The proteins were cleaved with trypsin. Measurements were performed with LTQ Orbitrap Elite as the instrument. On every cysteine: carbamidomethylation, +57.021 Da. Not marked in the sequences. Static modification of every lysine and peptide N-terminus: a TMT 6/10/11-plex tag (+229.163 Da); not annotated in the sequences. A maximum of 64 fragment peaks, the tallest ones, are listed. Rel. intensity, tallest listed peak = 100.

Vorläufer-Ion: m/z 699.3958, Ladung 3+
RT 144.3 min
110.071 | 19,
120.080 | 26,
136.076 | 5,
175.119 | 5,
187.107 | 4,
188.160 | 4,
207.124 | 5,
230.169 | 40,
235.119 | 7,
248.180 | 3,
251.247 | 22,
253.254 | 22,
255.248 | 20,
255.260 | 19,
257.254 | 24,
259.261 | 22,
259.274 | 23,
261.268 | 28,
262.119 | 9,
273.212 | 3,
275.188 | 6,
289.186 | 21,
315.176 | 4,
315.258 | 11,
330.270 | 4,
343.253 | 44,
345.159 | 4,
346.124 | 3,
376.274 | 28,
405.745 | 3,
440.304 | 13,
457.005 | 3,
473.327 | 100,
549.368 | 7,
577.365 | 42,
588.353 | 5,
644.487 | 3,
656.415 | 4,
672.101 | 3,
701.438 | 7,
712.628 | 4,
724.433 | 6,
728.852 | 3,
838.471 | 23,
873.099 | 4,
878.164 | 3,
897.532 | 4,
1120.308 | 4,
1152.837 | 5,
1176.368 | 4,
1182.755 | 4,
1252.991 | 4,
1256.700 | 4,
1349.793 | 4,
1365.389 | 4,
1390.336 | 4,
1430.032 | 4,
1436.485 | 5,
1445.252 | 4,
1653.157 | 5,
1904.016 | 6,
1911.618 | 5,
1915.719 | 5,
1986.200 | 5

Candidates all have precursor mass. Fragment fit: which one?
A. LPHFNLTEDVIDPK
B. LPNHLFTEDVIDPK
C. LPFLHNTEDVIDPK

A: LPHFNLTEDVIDPK.

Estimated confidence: 0.99
Fragment annotation:
| m/z | ion |
|---|---|
| 376.27 | y1 |
| 473.33 | y2 |
| 588.35 | y3 |
| 701.44 | y4 |
| 343.25 | b1 |
| 440.30 | b2 |
| 577.37 | b3 |
| 289.19 | b3^2 |
| 724.43 | b4 |
| 838.47 | b5 |
| 315.26 | a1 |
| 549.37 | a3 |
| 207.12 | internal PH-CO |
| 235.12 | internal PH |
| 262.12 | internal FN |
| 346.12 | internal TED |
| 110.07 | immonium H |
| 120.08 | immonium F |
| 230.17 | tag ion |